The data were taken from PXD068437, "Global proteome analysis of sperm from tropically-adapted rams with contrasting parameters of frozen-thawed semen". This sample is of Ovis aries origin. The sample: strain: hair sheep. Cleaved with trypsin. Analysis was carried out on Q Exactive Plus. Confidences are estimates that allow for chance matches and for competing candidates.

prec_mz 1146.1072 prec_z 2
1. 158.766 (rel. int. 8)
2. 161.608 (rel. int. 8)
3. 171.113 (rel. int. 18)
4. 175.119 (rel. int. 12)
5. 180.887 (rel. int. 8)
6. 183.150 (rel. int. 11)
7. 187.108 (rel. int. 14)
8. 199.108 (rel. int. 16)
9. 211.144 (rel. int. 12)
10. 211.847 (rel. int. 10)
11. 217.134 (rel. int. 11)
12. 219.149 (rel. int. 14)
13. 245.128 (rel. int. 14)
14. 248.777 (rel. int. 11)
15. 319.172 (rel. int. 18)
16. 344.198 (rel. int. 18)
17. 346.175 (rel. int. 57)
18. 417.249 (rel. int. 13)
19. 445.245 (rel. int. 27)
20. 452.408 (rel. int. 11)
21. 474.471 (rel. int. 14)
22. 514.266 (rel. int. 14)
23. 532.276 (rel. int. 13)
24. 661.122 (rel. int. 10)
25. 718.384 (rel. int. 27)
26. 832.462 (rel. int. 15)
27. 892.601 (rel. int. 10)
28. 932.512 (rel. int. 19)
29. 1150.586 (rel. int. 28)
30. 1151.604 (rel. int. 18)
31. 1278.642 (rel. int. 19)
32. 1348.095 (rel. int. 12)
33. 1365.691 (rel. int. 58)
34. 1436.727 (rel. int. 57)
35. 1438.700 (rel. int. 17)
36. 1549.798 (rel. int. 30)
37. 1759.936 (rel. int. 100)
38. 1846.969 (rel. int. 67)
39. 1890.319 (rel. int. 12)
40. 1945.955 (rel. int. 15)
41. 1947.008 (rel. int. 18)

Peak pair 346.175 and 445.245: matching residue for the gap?
The gap comes to 99.070. The residue that fits is valine (V), residue mass 99.068.

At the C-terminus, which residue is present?
Arginine, written R.

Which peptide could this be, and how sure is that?
TPFVSPLLASQSMTIGTQIGSR 99%

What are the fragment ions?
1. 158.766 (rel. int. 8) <?>
2. 161.608 (rel. int. 8) <?>
3. 171.113 (rel. int. 18) <a2>
4. 175.119 (rel. int. 12) <y1>
5. 180.887 (rel. int. 8) <?>
6. 183.150 (rel. int. 11) <int(PL-CO)>
7. 187.108 (rel. int. 14) <int(VS)>
8. 199.108 (rel. int. 16) <b2>
9. 211.144 (rel. int. 12) <int(PL)>
10. 211.847 (rel. int. 10) <?>
11. 217.134 (rel. int. 11) <int(PF-CO)>
12. 219.149 (rel. int. 14) <?>
13. 245.128 (rel. int. 14) <int(PF)>
14. 248.777 (rel. int. 11) <?>
15. 319.172 (rel. int. 18) <y3>
16. 344.198 (rel. int. 18) <int(PFV)>
17. 346.175 (rel. int. 57) <b3>
18. 417.249 (rel. int. 13) <a4>
19. 445.245 (rel. int. 27) <b4>
20. 452.408 (rel. int. 11) <?>
21. 474.471 (rel. int. 14) <?>
22. 514.266 (rel. int. 14) <b5-H2O>
23. 532.276 (rel. int. 13) <b5>
24. 661.122 (rel. int. 10) <?>
25. 718.384 (rel. int. 27) <y7>
26. 832.462 (rel. int. 15) <?>
27. 892.601 (rel. int. 10) <?>
28. 932.512 (rel. int. 19) <y9>
29. 1150.586 (rel. int. 28) <y11>
30. 1151.604 (rel. int. 18) <?>
31. 1278.642 (rel. int. 19) <y12>
32. 1348.095 (rel. int. 12) <?>
33. 1365.691 (rel. int. 58) <?>
34. 1436.727 (rel. int. 57) <y14>
35. 1438.700 (rel. int. 17) <?>
36. 1549.798 (rel. int. 30) <y15>
37. 1759.936 (rel. int. 100) <y17>
38. 1846.969 (rel. int. 67) <y18>
39. 1890.319 (rel. int. 12) <?>
40. 1945.955 (rel. int. 15) <?>
41. 1947.008 (rel. int. 18) <?>

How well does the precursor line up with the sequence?
Calculated m/z 1146.1068 implies an error of +0.3 ppm.

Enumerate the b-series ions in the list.
b2, b3, b4 and b5.

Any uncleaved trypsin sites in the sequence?
None were missed.

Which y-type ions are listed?
y1, y3, y7, y9, y11, y12, y14, y15, y17 and y18.